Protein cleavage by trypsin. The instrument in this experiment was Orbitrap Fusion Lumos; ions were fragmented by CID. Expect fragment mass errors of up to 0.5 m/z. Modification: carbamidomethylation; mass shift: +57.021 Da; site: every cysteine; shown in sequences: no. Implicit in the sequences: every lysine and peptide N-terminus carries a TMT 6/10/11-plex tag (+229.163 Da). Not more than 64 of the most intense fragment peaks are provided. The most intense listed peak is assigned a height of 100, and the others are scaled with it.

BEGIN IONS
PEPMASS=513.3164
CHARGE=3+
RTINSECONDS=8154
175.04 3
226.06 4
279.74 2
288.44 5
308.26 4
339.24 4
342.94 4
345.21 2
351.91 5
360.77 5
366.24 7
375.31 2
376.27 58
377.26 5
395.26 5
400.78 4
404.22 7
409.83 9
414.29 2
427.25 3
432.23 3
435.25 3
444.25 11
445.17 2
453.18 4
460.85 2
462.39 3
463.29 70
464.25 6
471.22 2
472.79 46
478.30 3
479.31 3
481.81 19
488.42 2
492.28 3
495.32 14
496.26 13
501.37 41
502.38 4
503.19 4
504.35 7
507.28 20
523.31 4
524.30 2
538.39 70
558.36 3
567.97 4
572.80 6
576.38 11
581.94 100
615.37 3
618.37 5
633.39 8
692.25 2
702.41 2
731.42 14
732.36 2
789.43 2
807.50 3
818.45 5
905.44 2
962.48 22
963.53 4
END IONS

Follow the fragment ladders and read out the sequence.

In neutral form, the 3+ precursor at m/z 513.3164 has a mass of 1536.927 Da.

Reading the y ions from the C-terminus, with water plus a proton (19.018) as the start:
y1 376.27: +357.25 = K(+229.16)
y2 463.29: +87.02 = S
y3 576.38: +113.09 = L/I
y4 633.39: +57.01 = G
y6 807.50: +174.11 = maybe S + S
Delta mass, final y ion to intact peptide (MH+): 730.43 = a stretch that the mass alone does not identify

b ions in order from the N-terminus, measured from a proton (1.007):
b ion 618.37: +617.36 = a stretch that the mass alone does not identify
b ion 731.42: +113.05 = L/I
b ion 818.45: +87.03 = S
b ion 905.44: +86.99 = S
b ion 962.48: +57.04 = G
MH+ minus water minus the last b ion: 557.44 = a stretch that the mass alone does not identify

The steps fix <617.36>LSSGLSK, where a mass stands for residues that they leave open. Read L as L or I.

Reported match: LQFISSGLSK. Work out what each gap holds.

617.36: [TMT6plex]-LQF, 617.374 by calculation
The whole peptide comes to 1536.928 Da, against 1536.927 measured.

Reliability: confident, 99%
Peaks accounted for:
b9(2+)	581.94
y2	463.29
b8(2+)	538.39
y1	376.27
b7-18(2+)	472.79
b7	962.48
prec-18(3+)	507.28
b7(2+)	481.81
b4	731.42
b6-18(2+)	444.25
y3	576.38
b5(2+)	409.83
y4	633.39
y6(2+)	404.22
y2 iso1	464.25
b3	618.37
b5	818.45
y1 iso1	377.26
y5(2+)	360.77
b7 iso1	963.53
y3-18	558.36
y6	807.50
y4-18	615.37
b4 iso1	732.36
b6	905.44